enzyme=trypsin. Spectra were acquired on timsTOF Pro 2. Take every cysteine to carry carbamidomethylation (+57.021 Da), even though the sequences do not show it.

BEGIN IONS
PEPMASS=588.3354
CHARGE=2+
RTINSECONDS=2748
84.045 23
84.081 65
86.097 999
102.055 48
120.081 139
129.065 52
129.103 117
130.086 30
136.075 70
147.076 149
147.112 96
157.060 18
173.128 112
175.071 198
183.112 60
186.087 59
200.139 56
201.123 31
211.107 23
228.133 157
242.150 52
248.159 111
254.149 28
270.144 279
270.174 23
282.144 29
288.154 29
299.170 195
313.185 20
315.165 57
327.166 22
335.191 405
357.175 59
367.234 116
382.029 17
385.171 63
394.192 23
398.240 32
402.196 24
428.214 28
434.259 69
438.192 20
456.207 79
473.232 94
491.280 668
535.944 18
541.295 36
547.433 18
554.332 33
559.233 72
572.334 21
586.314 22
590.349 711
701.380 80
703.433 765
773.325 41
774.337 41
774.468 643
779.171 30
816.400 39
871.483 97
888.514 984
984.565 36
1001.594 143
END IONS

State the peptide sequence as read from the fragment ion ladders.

Charge 2+ and m/z 588.3354 put the neutral mass of the precursor at 1174.656 Da.

From the C-terminus, the y series, with water plus one proton (19.018) as its origin:
y1 147.112: +128.094 = K
y2 248.159: +101.047 = T
y3 335.191: +87.032 = S
y4 434.259: +99.068 = V
y5 491.280: +57.021 = G
y6 590.349: +99.069 = V
y7 703.433: +113.084 = L/I
y8 774.468: +71.035 = A
y9 888.514: +114.046 = N
y10 1001.594: +113.080 = L/I
Remaining mass between the last y ion and MH+: 174.07 = a gap consistent with S + S

b-ion series, N-terminus onward, starting at 1.007 (a proton):
b2 175.071: +174.064 = a gap consistent with S + S
b3 288.154: +113.083 = L/I
b4 402.196: +114.042 = N
b5 473.232: +71.036 = A
b6 586.314: +113.082 = L/I

The steps fix <174.064>LNALVGVSTK, where a mass stands for residues that they leave open. I and L are not distinguished.

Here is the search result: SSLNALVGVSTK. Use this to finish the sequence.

174.064 Da is SS, whose residues add up to 174.064.
Calculated mass 1174.656 Da; observed 1174.656 Da.

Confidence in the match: 0.99
Peak assignments: 84.081 imm K-NH3; 86.097 imm L/I; 129.103 y1-H2O; 130.086 y1-NH3; 147.076 a2; 147.112 y1; 157.060 b2-H2O; 173.128 internal-SL-CO; 175.071 b2; 183.112 internal-SL-H2O; 186.087 internal-NA; 200.139 internal-LN-CO; 201.123 internal-SL; 228.133 internal-LN; 248.159 y2; 270.144 b3-H2O; 288.154 b3; 299.170 internal-LNA; 315.165 internal-SLN; 335.191 y3; 385.171 b4-NH3; 398.240 internal-NALV; 402.196 b4; 434.259 y4; 456.207 b5-NH3; 473.232 b5; 491.280 y5; 572.334 y6-H2O; 586.314 b6; 590.349 y6; 703.433 y7; 774.468 y8; 871.483 y9-NH3; 888.514 y9; 984.565 y10-NH3; 1001.594 y10